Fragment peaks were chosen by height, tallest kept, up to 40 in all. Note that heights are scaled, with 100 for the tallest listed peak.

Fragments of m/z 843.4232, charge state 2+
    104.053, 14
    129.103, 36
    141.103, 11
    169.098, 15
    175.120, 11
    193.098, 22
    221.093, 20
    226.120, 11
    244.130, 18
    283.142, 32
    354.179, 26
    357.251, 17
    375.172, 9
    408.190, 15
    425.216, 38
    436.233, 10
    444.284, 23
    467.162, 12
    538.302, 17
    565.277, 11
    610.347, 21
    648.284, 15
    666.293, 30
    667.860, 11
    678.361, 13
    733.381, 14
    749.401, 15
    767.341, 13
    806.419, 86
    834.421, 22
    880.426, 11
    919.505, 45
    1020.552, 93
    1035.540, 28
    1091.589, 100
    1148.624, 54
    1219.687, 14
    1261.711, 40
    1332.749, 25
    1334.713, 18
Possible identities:
1) GYMDKATLGALENFR | 99%
Modified residues: none
Calculated mass: 1684.8243 Da
Intensity explained: 63%
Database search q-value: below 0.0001
Protein: ADP-ribosylglycohydrolase family protein (DVU_3282, Q725Z2)
Protein positions: 95-109
Precursor neutral mass: 1684.832 Da
What each peak is: 104.053 -> immonium M, 175.120 -> y1, 193.098 -> a2, 221.093 -> b2, 244.130 -> int DK, 375.172 -> b7-H2O^2+, 436.233 -> y3, 467.162 -> b4, 565.277 -> y4, 610.347 -> y11^2+, 648.284 -> b6-H2O, 666.293 -> b6, 667.860 -> y12^2+, 678.361 -> y5, 733.381 -> y13^2+, 749.401 -> y6, 767.341 -> b7, 806.419 -> y7, 834.421 -> parent-H2O^2+, 880.426 -> b8, 919.505 -> y8, 1020.552 -> y9, 1091.589 -> y10, 1219.687 -> y11, 1334.713 -> y12

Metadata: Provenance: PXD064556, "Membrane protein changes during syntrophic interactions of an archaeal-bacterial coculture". Organisms in this study: Nitratidesulfovibrio vulgaris str. Hildenborough and Methanococcus maripaludis S2. Experimental condition: material: whole cells; medium: CCMA medium, anaerobic, 37 °C; time: stationary phase. Protein digestion was performed with trypsin. Spectra were acquired by HCD fragmentation; the instrument was Orbitrap Exploris 480.